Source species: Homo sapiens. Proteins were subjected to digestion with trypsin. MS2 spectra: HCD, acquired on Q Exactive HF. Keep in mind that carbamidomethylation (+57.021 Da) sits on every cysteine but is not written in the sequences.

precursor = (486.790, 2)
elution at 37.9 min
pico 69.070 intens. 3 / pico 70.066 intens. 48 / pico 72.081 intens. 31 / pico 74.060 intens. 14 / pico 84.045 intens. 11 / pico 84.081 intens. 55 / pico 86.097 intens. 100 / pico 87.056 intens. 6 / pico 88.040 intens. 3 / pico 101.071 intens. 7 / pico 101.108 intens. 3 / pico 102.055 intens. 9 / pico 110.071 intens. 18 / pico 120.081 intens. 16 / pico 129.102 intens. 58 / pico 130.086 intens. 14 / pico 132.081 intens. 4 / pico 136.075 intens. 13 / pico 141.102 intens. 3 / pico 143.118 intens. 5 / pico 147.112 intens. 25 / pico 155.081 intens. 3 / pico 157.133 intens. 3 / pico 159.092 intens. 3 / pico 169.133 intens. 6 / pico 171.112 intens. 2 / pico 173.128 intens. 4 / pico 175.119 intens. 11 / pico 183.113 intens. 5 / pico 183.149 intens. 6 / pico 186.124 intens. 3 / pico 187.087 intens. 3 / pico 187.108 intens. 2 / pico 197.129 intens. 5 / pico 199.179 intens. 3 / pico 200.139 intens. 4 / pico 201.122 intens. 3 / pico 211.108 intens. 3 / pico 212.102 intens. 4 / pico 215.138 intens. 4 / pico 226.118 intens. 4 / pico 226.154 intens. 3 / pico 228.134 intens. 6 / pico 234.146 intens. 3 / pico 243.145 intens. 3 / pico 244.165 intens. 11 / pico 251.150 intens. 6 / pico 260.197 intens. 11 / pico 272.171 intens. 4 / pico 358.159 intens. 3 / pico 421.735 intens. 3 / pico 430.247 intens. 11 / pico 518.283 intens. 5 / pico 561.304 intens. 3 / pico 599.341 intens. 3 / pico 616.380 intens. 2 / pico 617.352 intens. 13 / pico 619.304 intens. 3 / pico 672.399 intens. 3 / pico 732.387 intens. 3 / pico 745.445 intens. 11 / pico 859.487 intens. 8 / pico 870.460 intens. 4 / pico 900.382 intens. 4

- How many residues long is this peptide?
  Number of residues: 8.

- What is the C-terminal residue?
  Lysine, i.e. K.

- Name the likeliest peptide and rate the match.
  INKVEELK
Confidence: 0.99

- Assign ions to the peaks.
  Imm-V (72.08); Imm-E-18 (84.05); Imm-K-17 (84.08); Imm-L/I (86.10); Imm-N (87.06); Imm-K (101.11); Imm-E (102.06); y1-18 (129.10); y1-17 (130.09); y1 (147.11); a2 (200.14); b2-17 (211.11); b2 (228.13); y2 (260.20); int. VEE (358.16); y7-17^2+ (421.74); y7^2+ (430.25); y4 (518.28); y5-18 (599.34); y5 (617.35); y6 (745.45); y7 (859.49)

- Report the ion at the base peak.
  What appears at m/z 86.097 is Imm-L/I, namely the immonium ion of leucine or isoleucine.

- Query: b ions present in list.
  b2.

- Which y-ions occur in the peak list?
  y1, y2, y4, y5, y6 and y7.